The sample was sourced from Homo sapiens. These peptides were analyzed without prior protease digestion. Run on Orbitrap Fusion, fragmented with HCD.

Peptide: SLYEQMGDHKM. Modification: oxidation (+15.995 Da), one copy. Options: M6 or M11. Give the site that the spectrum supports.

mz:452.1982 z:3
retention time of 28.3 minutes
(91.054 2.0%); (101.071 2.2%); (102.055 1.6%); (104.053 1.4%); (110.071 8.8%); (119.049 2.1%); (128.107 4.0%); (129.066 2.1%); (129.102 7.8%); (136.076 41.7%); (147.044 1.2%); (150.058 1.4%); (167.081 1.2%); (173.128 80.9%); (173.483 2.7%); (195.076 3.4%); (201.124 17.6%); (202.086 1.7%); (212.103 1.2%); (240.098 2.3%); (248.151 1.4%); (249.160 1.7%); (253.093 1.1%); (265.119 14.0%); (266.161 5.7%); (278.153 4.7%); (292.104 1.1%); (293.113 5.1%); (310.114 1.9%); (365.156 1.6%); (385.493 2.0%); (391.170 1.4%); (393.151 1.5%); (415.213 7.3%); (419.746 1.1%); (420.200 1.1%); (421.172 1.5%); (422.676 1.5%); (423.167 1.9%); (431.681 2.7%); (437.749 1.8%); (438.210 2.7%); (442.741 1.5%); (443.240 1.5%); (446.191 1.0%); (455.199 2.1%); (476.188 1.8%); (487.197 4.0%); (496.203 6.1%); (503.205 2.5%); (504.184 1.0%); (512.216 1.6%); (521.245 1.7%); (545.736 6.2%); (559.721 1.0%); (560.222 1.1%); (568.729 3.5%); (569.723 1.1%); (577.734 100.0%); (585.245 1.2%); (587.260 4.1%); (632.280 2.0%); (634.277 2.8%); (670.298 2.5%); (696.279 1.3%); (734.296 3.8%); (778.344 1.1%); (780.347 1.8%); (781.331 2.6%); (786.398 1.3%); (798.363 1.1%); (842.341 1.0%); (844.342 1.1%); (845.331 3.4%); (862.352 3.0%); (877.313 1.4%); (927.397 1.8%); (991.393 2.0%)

The fragment evidence, y2 at 278.153, y3 at 415.213 and y5 at 587.260, agrees with M6 but not with M11. M6 bears the modification, and the peptide is SLYEQM[+15.9949]GDHKM.

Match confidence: 0.99
Matched peaks: 101.071: Imm-Q | 102.055: Imm-E | 104.053: Imm-M | 110.071: Imm-H | 136.076: Imm-Y | 150.058: y1 | 173.128: a2 | 201.124: b2 | 253.093: int. DH | 265.119: int. YE-CO | 266.161: int. HK | 278.153: y2 | 293.113: int. YE | 310.114: int. GDH | 385.493: y9^3 | 415.213: y3 | 421.172: int. YEQ | 422.676: y7-H2O^2 | 423.167: y7-NH3^2 | 431.681: y7^2 | 438.210: int. GDHK | 446.191: parent-H2O^3 | 487.197: y8-H2O^2 | 496.203: y8^2 | 545.736: y9-CH4SO^2 | 568.729: y9-H2O^2 | 577.734: y9^2 | 587.260: y5 | 634.277: y10^2 | 670.298: y6-CH4SO | 734.296: y6 | 844.342: y7-H2O | 845.331: y7-NH3 | 862.352: y7 | 927.397: y8-CH4SO | 991.393: y8